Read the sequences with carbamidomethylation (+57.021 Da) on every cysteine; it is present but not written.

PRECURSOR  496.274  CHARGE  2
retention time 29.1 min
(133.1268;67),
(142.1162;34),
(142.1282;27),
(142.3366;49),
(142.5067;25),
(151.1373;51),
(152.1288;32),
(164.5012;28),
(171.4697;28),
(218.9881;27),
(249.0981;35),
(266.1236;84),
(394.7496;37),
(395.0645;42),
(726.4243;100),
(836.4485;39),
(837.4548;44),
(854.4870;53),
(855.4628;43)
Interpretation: HQK[+4.0251]DEAQK[+4.0251]
How sure: fair
Labelled peaks: 133.1268 = y1-H2O, 151.1373 = y1, 249.0981 = b2-NH3, 266.1236 = b2, 726.4243 = y6, 837.4548 = y7-NH3, 854.4870 = y7

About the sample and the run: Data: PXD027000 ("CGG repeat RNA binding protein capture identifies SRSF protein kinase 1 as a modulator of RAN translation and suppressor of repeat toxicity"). Derived from Homo sapiens. Conditions of this sample: strain: HEK293T; material: cells; extract: FLAG pull-down of PP7-tagged RNA. The protease used was trypsin. Instrument = Orbitrap Fusion; fragmentation = HCD.